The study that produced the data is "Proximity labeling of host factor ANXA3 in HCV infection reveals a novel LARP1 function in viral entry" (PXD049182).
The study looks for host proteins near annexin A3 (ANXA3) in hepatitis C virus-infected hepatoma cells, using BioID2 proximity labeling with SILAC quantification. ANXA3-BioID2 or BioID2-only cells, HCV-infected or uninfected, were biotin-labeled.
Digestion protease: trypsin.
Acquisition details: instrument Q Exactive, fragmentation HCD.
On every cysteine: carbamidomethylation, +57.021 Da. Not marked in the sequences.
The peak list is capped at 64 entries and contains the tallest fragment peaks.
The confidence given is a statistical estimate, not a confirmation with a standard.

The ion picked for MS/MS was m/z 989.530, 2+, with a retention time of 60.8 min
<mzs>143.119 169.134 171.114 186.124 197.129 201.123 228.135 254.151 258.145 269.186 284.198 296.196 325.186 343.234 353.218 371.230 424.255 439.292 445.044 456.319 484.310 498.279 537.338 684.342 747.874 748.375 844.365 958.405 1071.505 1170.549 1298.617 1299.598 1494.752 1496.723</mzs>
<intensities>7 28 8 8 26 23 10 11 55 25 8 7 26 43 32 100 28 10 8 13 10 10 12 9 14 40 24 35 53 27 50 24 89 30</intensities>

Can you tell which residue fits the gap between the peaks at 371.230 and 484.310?
Gap: 113.080 | Match: leucine or isoleucine (L/I) | Residue mass: 113.084

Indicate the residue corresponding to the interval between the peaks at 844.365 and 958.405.
With a residue mass of 114.043, asparagine (N) matches the gap of 114.040.

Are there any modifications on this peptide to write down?
Yes, the peptide bears a heavy SILAC label on K20.

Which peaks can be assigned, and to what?
498.279 is y5, 684.342 is y7, 844.365 is y8, 958.405 is y9, 1071.505 is y10, 1170.549 is y11, 1298.617 is y13, 1494.752 is y15, 747.874 is y15++, 201.123 is b2, 371.230 is b4, 484.310 is b5, 296.196 is b3-H2O, 353.218 is b4-H2O, 343.234 is a4, 456.319 is a5, 143.119 is internal LG-CO, 169.134 is internal PV-CO, 171.114 is internal LG, 197.129 is internal PV, 228.135 is internal IN, 254.151 is internal PVG, 258.145 is internal SLG, 284.198 is internal LGL, 325.186 is internal PVGA, 424.255 is internal PVGAV, 537.338 is internal PVGAVI

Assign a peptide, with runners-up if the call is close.
ISLGLPVGAVINCADNTGAK[+8.0142]
Estimated probability: 0.99

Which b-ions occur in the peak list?
b2, b4 and b5.

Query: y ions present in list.
y5, y7, y8, y9, y10, y11, y13 and y15.

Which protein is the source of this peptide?
Large ribosomal subunit protein uL14 (RPL23, P62829, Homo sapiens), residues 16 to 35.